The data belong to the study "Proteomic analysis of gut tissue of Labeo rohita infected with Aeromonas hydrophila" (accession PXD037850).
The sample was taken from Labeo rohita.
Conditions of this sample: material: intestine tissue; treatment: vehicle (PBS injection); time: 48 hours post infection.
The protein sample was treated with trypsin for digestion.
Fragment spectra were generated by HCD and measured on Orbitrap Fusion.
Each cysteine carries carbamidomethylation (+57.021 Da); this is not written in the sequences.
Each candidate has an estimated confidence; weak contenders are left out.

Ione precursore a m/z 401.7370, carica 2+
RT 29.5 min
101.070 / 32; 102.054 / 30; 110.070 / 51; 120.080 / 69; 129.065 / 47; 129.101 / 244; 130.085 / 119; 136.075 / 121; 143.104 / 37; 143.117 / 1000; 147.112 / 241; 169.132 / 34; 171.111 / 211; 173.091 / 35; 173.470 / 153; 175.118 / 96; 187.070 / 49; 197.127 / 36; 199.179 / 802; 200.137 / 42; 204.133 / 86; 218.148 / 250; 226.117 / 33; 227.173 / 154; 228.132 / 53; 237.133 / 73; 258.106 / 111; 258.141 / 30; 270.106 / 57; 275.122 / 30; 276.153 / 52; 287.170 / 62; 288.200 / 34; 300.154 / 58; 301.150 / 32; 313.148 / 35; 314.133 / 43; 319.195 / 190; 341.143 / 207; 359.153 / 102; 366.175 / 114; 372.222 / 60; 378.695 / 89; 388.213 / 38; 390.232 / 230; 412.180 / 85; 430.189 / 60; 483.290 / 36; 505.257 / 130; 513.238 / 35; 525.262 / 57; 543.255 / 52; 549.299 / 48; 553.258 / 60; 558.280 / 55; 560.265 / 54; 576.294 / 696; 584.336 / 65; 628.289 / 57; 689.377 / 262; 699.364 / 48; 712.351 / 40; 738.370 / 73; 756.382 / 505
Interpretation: LLADATAK
Probability: 99%
Calculated mass: 801.4596 Da; Precursor mass error: -0.2 ppm; Matched intensity: 46%; Backbone bonds with an ion: 7 of 7; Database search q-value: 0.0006; From protein: Talin-1 isoform X1 (ROHU_010429, A0A498LW71); Location: 829-836; Organism: Labeo rohita; Measured neutral mass: 801.459 Da; Order not shown by the fragments: none
Assignments: 147.112 [y1 +K], 218.148 [y2 +A], 319.195 [y3 +T], 390.232 [y4 +A], 505.257 [y5 +D], 576.294 [y6 +A], 689.377 [y7 +L], 227.173 [b2 +LL], 129.101 [y1-H2O], 130.085 [y1-NH3], 200.137 [y2-H2O], 372.222 [y4-H2O], 558.280 [y6-H2O], 199.179 [a2], 258.106 [int. ADA], 300.154 [int. LAD], 359.153 [int. ADAT]